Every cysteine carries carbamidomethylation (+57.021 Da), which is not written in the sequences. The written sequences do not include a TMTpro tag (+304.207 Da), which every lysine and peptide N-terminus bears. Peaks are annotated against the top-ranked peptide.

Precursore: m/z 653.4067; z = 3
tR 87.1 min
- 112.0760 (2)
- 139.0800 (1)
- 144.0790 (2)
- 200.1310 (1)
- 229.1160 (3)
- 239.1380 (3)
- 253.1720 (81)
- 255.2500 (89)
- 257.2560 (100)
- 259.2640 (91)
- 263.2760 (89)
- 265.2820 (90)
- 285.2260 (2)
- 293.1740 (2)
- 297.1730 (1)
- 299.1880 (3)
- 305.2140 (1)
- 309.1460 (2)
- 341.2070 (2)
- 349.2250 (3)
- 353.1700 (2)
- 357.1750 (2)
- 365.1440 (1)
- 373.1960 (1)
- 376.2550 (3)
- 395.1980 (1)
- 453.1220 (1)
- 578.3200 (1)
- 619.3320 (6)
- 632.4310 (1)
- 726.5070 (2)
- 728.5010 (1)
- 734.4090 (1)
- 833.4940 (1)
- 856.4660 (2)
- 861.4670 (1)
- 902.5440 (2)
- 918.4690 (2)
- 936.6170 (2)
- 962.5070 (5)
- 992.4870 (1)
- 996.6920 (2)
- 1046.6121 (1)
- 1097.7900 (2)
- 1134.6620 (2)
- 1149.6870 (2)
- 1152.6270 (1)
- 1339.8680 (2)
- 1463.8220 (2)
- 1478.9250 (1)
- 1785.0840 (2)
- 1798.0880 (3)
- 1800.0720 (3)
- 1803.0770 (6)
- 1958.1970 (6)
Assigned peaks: 619.3320 [b3+]; 1958.1970 [parent+]; 962.5070 [b6+]; 376.2550 [b1+]; 996.6920 [y3+]; 1339.8680 [y6+]; 305.2140 [cleaved tag]; 861.4670 [b5+]
Candidate: AQDIETLKK
Confidence: probable
Modified residues: only the fixed ones; Matched intensity: 4%; Neutral mass: 1957.198 Da

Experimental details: The sample was obtained from Cricetulus griseus. Recorded for this sample: run type: fraction series; strain: CHO-K1 GS; material: cells; extract: tryptic peptides, high pH reversed-phase fraction; fraction: fraction 3. Protein cleavage by trypsin. Mass spectrometer: timsTOF Pro.